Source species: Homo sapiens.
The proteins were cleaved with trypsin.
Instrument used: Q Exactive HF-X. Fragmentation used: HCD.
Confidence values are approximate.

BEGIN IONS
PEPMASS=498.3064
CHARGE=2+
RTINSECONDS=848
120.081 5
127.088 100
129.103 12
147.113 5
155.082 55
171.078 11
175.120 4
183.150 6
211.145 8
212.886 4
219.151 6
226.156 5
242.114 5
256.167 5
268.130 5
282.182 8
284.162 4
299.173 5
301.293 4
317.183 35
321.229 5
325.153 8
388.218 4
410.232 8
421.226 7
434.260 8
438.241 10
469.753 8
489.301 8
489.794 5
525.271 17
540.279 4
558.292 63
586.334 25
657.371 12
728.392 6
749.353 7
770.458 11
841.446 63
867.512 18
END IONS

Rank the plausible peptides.
1. KPLAPGSIGR 0.99

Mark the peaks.
y1 at 175.12; b2 at 226.16; PGS internal at 242.11; PLA internal at 282.18; b3-H2O at 321.23; y9^2 at 434.26; prec-H2O^2 at 489.30; prec-NH3^2 at 489.79; y6 at 586.33; y7 at 657.37; y8 at 770.46; y9 at 867.51

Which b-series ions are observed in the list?
b2.

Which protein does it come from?
Collagen alpha-3(IX) chain (COL9A3, Q14050), residues 546 to 555.

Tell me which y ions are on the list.
y1, y6, y7, y8 and y9.

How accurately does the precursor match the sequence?
+5.9 ppm, based on a calculated m/z of 498.3035.